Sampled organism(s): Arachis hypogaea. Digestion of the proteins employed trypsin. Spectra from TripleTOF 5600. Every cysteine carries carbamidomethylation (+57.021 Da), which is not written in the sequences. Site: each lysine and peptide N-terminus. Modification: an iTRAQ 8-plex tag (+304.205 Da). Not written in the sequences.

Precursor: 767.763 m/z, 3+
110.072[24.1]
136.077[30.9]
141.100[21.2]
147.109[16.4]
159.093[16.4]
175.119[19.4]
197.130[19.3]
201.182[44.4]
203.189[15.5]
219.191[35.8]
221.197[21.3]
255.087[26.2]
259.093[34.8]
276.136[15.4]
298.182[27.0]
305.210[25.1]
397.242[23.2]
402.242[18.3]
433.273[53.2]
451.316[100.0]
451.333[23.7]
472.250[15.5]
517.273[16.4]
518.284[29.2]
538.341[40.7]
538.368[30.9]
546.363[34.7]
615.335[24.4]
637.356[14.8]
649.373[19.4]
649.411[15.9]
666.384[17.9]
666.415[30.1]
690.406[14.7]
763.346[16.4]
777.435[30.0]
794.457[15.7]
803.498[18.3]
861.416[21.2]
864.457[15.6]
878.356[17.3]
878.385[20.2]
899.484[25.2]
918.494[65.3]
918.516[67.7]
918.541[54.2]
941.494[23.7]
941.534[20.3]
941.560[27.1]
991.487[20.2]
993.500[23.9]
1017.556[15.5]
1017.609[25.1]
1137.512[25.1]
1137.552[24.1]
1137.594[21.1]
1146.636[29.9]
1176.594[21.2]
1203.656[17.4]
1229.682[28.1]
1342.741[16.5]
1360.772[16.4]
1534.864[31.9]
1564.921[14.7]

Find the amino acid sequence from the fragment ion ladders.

Neutral mass 2300.267 Da (precursor m/z 767.763, 3+).

y-ion ladder, read starting at the C-terminus, from H2O plus a proton (19.018):
y1 451.316: +432.298 = K(+304.21)
y2 538.341: +87.025 = S
y3 666.415: +128.074 = Q
y4 794.457: +128.042 = Q
y5 941.534: +147.077 = F
Gap between the last y ion and the whole peptide (MH+): 1359.74 = residues not identified by this step

Reading from the N-terminal end, the b series starts at a proton (1.007):
b1 433.273: +432.266 = Q with the terminal +304.21
b2 546.363: +113.090 = L/I
b4 690.406: +144.043 = possibly G + S (order not shown)
b5 803.498: +113.092 = L/I
b6 918.516: +115.018 = D
b8 1146.636: +228.120 = possibly D + L/I, or E + V (order not shown)
b10 1360.772: +214.136 = possibly L/I + T (order not shown)

These steps get as far as QL<144.043>LD<228.120><214.136>FQQSK, leaving the gaps open. L stands for leucine or isoleucine, which have the same mass.

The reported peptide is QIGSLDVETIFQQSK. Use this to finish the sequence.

Gap 144.043 -> GS (144.053)
Gap 228.120 -> VE (228.111)
Gap 214.136 -> TI (214.132)
The peptide's calculated mass is 2300.284 Da.

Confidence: near certain, 99%
Annotation:
y1: 451.316
b6: 918.516
b1: 433.273
y2: 538.341
b2: 546.363
y3: 666.415
y4-NH3: 777.435
b8: 1146.636
b9-H2O: 1229.682
y5: 941.534
y3-NH3: 649.373
b5: 803.498
b10-H2O: 1342.741
b10: 1360.772
y4: 794.457
b4: 690.406